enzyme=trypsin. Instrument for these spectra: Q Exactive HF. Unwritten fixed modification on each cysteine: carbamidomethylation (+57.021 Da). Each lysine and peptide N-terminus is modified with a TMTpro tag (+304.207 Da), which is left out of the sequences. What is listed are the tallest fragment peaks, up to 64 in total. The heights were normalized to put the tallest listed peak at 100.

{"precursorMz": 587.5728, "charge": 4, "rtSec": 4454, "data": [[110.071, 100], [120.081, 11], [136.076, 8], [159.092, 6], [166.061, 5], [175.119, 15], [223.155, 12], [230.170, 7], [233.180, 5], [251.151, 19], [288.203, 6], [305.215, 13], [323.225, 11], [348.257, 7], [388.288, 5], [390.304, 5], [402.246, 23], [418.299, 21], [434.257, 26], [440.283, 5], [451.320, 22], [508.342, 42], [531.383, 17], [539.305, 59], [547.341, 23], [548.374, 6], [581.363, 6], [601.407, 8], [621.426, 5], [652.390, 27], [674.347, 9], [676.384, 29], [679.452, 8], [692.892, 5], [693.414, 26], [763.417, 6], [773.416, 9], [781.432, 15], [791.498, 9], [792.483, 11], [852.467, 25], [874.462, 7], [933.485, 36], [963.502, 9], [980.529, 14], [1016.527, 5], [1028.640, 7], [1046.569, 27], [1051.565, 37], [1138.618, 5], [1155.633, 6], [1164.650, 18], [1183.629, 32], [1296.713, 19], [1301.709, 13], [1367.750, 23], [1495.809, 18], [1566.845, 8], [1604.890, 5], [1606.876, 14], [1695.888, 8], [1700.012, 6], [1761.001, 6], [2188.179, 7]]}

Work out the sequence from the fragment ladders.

Precursor at m/z 587.5728 and 4+, hence neutral mass 2346.262 Da.

Stepping through the y ions from the C-terminus, beginning from water plus a proton (19.018):
y1 175.119: +156.101 = R
y2 288.203: +113.084 = L/I
y3 402.246: +114.043 = N
y4 539.305: +137.059 = H
y5 652.390: +113.085 = L/I
y6 781.432: +129.042 = E
y7 852.467: +71.035 = A
y8 980.529: +128.062 = Q
y9 1051.565: +71.036 = A
y10 1164.650: +113.085 = L/I
y11 1301.709: +137.059 = H
Intact peptide (MH+) less the final y ion: 1045.56 = a stretch of undetermined residues

We read the b series from the N-terminus, starting from a proton (1.007):
b1 434.257: +433.250 = E with the terminal +304.21
b2 547.341: +113.084 = L/I
b3 676.384: +129.043 = E
b5 933.485: +257.101 = possibly A + W, or C(+57.02) + P, or E + Q (order not shown)
b6 1046.569: +113.084 = L/I
b7 1183.629: +137.060 = H
b8 1296.713: +113.084 = L/I
b9 1367.750: +71.037 = A
b10 1495.809: +128.059 = Q
b11 1566.845: +71.036 = A
b12 1695.888: +129.043 = E

Sequence with mass gaps: ELE{257.101}LHLAQAELHNLR. Mass does not tell L from I, so L stands for either.

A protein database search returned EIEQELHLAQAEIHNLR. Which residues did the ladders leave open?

Gap 257.101 -> QE (257.101)
Whole peptide: calculated 2346.262 Da, measured 2346.262.

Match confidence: confident, 99%
Identified fragments: Imm-H at 110.071; y1 at 175.119; internal LH-CO at 223.155; internal LH at 251.151; y2 at 288.203; cleaved tag at 305.215; y3 at 402.246; b1 at 434.257; y4 at 539.305; b2 at 547.341; y5 at 652.390; b3 at 676.384; y6-H2O at 763.417; y6 at 781.432; y7 at 852.467; b5 at 933.485; y8-NH3 at 963.502; y8 at 980.529; b6 at 1046.569; y9 at 1051.565; a7 at 1155.633; y10 at 1164.650; b7 at 1183.629; b8 at 1296.713; y11 at 1301.709; b9 at 1367.750; b10 at 1495.809; b11 at 1566.845; b12 at 1695.888